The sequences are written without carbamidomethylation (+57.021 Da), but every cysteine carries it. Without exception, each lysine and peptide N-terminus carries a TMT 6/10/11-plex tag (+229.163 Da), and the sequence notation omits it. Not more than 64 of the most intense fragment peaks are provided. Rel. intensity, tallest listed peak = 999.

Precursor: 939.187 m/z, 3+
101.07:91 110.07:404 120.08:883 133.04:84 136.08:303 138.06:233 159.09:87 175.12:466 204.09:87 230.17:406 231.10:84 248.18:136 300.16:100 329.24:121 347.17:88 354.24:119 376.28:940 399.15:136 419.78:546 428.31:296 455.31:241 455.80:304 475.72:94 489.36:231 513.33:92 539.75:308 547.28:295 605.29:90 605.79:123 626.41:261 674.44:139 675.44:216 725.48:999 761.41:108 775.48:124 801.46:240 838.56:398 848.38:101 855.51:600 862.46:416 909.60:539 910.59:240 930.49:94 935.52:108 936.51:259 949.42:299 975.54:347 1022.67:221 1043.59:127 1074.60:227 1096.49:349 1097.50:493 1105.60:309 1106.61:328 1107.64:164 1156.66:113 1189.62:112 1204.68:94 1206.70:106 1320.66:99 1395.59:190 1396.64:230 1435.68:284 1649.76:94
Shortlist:
#1 VVPTVLALGSDVDMDVLTTLSLGDR - very strong, 99%
Modifications: only the fixed ones | Molecular formula: C120[13C]4H212N29[15N]O41S | Calculated mass: 2814.5252 Da | Intensity explained: 35% | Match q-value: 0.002 | Protein match: Collagen alpha-2(VI) chain (COL6A2, P12110) | Neutral mass: 2814.539 Da | Termini: one end was not made by the enzyme
Fragment annotation:
101.07 91 n/a
110.07 404 n/a
120.08 883 n/a
133.04 84 n/a
136.08 303 n/a
138.06 233 n/a
159.09 87 n/a
175.12 466 y1
204.09 87 n/a
230.17 406 intact tag
231.10 84 n/a
248.18 136 n/a
300.16 100 n/a
329.24 121 b1
347.17 88 y3
354.24 119 n/a
376.28 940 n/a
399.15 136 n/a
419.78 546 n/a
428.31 296 b2
455.31 241 n/a
455.80 304 n/a
475.72 94 n/a
489.36 231 n/a
513.33 92 n/a
539.75 308 n/a
547.28 295 y5
605.29 90 n/a
605.79 123 n/a
626.41 261 b4
674.44 139 n/a
675.44 216 n/a
725.48 999 b5
761.41 108 y7
775.48 124 n/a
801.46 240 n/a
838.56 398 b6
848.38 101 n/a
855.51 600 n/a
862.46 416 y8
909.60 539 b7
910.59 240 n/a
930.49 94 n/a
935.52 108 n/a
936.51 259 n/a
949.42 299 n/a
975.54 347 y9
1022.67 221 b8
1043.59 127 n/a
1074.60 227 y10
1096.49 349 n/a
1097.50 493 n/a
1105.60 309 n/a
1106.61 328 n/a
1107.64 164 n/a
1156.66 113 n/a
1189.62 112 y11
1204.68 94 n/a
1206.70 106 n/a
1320.66 99 y12
1395.59 190 n/a
1396.64 230 n/a
1435.68 284 y13
1649.76 94 n/a

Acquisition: This one is from Homo sapiens. Conditions of this sample: run type: fraction series; material: synovial tissue; mixed groups: rheumatoid arthritis pools and osteoarthritis pools; extract: high pH reversed-phase peptide fraction. Proteolysis: trypsin. MS/MS on Q Exactive, fragmentation by HCD.